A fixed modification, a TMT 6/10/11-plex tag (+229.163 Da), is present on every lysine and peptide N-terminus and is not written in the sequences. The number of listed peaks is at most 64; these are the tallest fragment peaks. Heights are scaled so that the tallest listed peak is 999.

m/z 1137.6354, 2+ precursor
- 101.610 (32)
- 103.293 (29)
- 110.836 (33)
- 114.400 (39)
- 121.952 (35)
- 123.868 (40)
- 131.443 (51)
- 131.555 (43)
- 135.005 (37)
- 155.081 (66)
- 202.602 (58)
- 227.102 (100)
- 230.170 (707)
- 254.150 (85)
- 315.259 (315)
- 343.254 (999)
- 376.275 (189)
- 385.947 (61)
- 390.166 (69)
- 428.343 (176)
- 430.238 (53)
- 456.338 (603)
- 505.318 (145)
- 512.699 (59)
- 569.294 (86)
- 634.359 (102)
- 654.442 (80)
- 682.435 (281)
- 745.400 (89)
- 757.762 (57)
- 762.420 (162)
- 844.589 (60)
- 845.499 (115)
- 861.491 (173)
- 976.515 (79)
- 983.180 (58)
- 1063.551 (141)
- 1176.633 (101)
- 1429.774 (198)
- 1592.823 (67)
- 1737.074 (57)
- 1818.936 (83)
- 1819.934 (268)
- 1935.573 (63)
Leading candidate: LLPEYPGVLSDVQEEK
Chance of being right: 99%
Modified residues: only the fixed ones
Formula: C98[13C]8H170N20[15N]2O32
Calculated mass: 2273.2561 Da
Error: +0.1 ppm
Cleavages seen: 12 of 15
Order not shown by the fragments: P3-E4, P6-V8
Annotation:
- y1+, 376.275
- y2+, 505.318
- y3+, 634.359
- y4+, 762.420
- y5+, 861.491
- y6+, 976.515
- y7+, 1063.551
- y8+, 1176.633
- y11+, 1429.774
- y12+, 1592.823
- y14+, 1818.936
- b1+, 343.254
- b2+, 456.338
- b4+, 682.435
- b5+, 845.499
- y4-NH3+, 745.400
- a1+, 315.259
- a2+, 428.343
- a4+, 654.442
- int. PG, 155.081
- int. PE, 227.102
- int. PGV, 254.150
- int. PEY, 390.166
- int. PGVLSD, 569.294
- tag ion, 230.170

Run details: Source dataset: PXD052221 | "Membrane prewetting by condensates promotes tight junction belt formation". Species sampled: Canis lupus familiaris. Recorded for this sample: strain: MDCK-II. For digestion, trypsin was used. The spectra were recorded on Orbitrap Fusion Lumos.